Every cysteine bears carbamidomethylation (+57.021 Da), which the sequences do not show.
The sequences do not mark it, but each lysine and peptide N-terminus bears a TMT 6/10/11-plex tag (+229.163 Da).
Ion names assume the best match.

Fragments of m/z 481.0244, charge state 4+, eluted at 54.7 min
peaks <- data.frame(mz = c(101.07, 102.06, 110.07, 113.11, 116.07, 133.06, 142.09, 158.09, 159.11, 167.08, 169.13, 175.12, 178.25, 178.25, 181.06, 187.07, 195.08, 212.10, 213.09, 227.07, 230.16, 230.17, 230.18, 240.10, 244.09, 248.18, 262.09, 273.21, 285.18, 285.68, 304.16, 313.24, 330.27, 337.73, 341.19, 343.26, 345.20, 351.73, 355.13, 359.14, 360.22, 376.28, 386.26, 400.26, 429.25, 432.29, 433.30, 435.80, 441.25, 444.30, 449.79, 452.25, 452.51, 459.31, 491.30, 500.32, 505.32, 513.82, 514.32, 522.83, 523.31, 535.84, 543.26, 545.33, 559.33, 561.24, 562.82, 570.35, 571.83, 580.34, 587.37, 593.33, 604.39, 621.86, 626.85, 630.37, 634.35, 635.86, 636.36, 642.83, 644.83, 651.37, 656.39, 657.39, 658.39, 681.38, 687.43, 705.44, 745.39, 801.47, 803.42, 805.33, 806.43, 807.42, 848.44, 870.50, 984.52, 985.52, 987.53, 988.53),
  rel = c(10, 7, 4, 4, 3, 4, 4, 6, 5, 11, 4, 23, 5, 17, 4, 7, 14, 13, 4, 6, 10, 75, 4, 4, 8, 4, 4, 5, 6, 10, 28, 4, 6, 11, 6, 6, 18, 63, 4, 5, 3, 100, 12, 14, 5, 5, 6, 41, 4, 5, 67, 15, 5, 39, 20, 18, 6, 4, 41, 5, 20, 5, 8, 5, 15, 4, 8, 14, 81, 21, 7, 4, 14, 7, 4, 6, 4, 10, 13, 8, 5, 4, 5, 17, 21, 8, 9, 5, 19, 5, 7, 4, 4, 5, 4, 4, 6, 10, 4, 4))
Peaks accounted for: immonium Q = 101.07, immonium E = 102.06, tag ion = 230.17, b1 = 345.20, b2++ = 351.73, y1 = 376.28, b3++ = 400.26, b4++ = 449.79, y2-CH4SO = 459.31, b5++ = 514.32, y2 = 523.31, b6-H2O++ = 562.82, b6++ = 571.83, y3-CH4SO = 587.37, b7-H2O++ = 626.85, y3-NH3 = 634.35, b7++ = 635.86, b7++ isotope = 636.36, y3 = 651.37
Top hit: DKPVEDQQM(ox)K
Estimated confidence: 0.99
Other possibilities: none in contention
Precursor mass error: +4.7 ppm; Explained intensity: 47%; Bond coverage: 9 of 9; Protein match: Peptidyl-prolyl cis-trans isomerase (Dhaf_2997, B8FYU7); Location: 153-162; Organism: Desulfitobacterium hafniense; Order not shown by the fragments: none

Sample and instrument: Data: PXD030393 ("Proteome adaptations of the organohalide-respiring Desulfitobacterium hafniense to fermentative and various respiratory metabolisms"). The sample derives from Desulfitobacterium hafniense DCB-2. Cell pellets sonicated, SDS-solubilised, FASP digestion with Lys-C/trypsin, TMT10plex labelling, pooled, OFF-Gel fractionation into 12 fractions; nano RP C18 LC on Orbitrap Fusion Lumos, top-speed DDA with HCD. Sample conditions: strain: DCB-2; material: cells; extract: OFF-Gel peptide fraction; fraction: 01. The peptides result from digestion with trypsin. Spectra were acquired by HCD fragmentation; the instrument was Orbitrap Fusion Lumos.